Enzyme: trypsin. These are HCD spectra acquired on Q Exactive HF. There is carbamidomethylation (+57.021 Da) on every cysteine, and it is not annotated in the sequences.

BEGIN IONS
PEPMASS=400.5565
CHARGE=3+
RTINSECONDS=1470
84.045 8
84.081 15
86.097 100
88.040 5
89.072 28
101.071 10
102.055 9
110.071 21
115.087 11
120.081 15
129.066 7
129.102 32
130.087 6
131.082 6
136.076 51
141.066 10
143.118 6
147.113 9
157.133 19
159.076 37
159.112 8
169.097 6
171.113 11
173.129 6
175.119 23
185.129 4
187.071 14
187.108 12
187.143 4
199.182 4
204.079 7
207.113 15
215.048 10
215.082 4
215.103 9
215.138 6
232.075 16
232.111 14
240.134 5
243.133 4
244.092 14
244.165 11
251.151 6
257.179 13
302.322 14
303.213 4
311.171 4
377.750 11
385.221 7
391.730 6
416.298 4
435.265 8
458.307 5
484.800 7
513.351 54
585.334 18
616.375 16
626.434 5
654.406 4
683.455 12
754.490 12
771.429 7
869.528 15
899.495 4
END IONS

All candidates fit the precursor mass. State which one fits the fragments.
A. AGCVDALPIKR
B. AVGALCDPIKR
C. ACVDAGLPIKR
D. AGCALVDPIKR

Answer C: ACVDAGLPIKR. Matched b and y ion counts: 7 for A, 6 for B, 13 for C and 6 for D.

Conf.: 0.99
Explained peaks:
| m/z | ion |
|---|---|
| 84.081 | imm. K-NH3 |
| 86.097 | imm. L/I |
| 88.040 | imm. D |
| 175.119 | y1 |
| 204.079 | a2 |
| 232.075 | b2 |
| 244.092 | internal-DAG |
| 257.179 | y4 2+ |
| 303.213 | y2 |
| 377.750 | y7 2+ |
| 416.298 | y3 |
| 435.265 | y8 2+ |
| 484.800 | y9 2+ |
| 513.351 | y4 |
| 626.434 | y5 |
| 683.455 | y6 |
| 754.490 | y7 |
| 869.528 | y8 |